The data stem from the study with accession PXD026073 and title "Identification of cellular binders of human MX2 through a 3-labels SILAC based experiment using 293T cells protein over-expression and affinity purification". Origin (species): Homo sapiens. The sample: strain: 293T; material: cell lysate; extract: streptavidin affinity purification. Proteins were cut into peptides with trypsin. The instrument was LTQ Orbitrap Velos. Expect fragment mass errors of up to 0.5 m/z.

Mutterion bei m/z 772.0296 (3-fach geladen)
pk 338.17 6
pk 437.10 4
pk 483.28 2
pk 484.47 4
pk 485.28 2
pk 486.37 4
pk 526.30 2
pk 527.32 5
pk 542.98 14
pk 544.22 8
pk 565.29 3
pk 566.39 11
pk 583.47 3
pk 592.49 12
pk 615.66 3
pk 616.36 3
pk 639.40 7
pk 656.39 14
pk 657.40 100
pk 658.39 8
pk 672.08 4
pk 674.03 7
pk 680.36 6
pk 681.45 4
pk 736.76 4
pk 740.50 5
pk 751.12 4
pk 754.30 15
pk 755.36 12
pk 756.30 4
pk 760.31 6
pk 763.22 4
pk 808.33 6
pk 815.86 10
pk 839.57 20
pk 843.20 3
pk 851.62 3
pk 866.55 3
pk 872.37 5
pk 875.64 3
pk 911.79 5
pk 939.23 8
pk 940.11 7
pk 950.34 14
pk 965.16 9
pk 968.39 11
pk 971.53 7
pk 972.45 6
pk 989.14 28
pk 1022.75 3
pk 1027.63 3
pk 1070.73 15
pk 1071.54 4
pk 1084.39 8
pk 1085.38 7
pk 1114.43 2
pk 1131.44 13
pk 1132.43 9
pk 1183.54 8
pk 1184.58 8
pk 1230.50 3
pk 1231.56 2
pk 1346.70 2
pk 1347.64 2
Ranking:
- LH(cam)FQMEQIVYC(cam)QDQVYR (uncertain)
- LHFQME(cam)QIVYC(cam)QDQVYR (outside chance)
- LHFQM(cam)EQIVYC(cam)QDQVYR (outside chance)
- (cam)-LHFQMEQIVYC(cam)QDQVYR (outside chance)
The peaks do not settle the modification site.
Species: Homo sapiens; Precursor neutral mass: 2313.067 Da
Annotation (first sequence): 989.14 -> b15^2; 1070.73 -> b16^2; 754.30 -> b11^2; 542.98 -> b8^2; 950.34 -> y7-H2O; 1131.44 -> y8; 592.49 -> b9^2; 968.39 -> y7; 566.39 -> y8^2; 1132.43 -> y8 M+1; 1084.39 -> b8; 1183.54 -> b9; 971.53 -> b7; 674.03 -> b10^2; 1085.38 -> b8 M+1; 808.33 -> y6; 338.17 -> y2; 680.36 -> y5; 486.37 -> b7^2; 615.66 -> y9^2; 843.20 -> b6; 1230.50 -> y9; 1231.56 -> y9 M+1; 1346.70 -> b10